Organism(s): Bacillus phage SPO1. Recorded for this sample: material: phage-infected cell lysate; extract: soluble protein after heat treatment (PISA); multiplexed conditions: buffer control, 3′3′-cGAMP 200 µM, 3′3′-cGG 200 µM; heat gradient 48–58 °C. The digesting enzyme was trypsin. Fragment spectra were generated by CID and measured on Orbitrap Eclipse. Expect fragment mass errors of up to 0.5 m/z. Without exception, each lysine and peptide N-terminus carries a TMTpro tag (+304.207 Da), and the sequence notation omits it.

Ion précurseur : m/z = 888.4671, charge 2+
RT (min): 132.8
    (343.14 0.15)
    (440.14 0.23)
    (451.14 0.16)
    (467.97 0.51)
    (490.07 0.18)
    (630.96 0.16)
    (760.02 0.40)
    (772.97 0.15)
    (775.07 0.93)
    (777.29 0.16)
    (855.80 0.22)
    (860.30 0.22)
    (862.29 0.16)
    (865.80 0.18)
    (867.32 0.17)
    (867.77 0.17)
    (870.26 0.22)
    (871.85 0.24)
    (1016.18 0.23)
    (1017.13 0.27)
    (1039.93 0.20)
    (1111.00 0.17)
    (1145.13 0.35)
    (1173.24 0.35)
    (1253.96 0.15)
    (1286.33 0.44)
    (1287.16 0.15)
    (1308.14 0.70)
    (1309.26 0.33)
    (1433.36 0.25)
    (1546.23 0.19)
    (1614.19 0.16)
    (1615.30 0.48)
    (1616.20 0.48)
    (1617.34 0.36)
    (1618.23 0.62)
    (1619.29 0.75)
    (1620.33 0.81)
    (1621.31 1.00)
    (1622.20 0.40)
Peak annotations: y(4) at 490.07 | y(9) at 1016.18 | y(10) +E at 1145.13 | b(1) +Y at 467.97 | b(2) +Y at 630.96 | b(3) +E at 760.02 | b(7) at 1173.24 | b(8) +I at 1286.33 | b(9) +F at 1433.36 | y(8)-NH3 at 870.26 | b(8) M+1 at 1287.16
Ranking:
1. YYEENGLIFPAR [0.95]
Mods: only the fixed ones
Molecular formula: C77[13C]7H123N17[15N]2O23
Precursor error: -1.0 ppm
Measured neutral mass: 1774.920 Da